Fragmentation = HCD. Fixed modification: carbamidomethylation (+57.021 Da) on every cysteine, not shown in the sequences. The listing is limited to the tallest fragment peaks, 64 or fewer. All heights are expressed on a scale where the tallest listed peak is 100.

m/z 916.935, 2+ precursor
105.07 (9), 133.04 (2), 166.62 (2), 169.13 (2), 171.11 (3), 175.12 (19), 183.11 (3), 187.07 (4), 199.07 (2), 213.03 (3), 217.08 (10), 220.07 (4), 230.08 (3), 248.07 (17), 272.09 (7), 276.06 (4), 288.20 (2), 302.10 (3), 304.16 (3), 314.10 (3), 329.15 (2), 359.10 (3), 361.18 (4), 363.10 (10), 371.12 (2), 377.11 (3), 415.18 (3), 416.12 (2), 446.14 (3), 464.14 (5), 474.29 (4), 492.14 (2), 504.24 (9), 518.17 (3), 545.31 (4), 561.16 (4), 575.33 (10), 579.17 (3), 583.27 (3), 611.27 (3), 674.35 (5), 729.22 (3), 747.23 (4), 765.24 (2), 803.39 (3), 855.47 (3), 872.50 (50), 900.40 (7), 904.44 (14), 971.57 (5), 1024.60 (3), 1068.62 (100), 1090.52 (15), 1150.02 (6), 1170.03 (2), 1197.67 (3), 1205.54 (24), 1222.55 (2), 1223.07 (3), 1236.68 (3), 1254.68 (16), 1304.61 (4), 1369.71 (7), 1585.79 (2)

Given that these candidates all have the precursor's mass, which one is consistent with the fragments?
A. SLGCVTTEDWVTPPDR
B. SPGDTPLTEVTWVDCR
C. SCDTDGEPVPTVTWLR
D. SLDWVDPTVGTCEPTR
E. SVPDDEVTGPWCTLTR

C, SCDTDGEPVPTVTWLR. Matched fragment ions of the b and y series: 1 for A, 2 for B, 16 for C, 1 for D and 2 for E.

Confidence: 99%
Interpreted peaks: 133.04 Imm-C(cam) | 175.12 y1 | 187.07 int(GE) | 199.07 int(DT-H2O) | 217.08 int(DT) | 220.07 a2 | 248.07 b2 | 276.06 int(CD) | 288.20 y2 | 302.10 int(DGE) | 359.10 int(CDT-H2O) | 363.10 b3 | 377.11 int(CDT) | 446.14 b4-H2O | 464.14 b4 | 474.29 y3 | 492.14 int(CDTD) | 561.16 b5-H2O | 575.33 y4 | 579.17 b5 | 747.23 b7-H2O | 765.24 b7 | 855.47 y7-NH3 | 872.50 y7 | 971.57 y8 | 1068.62 y9 | 1197.67 y10 | 1236.68 y11-H2O | 1254.68 y11 | 1369.71 y12 | 1585.79 y14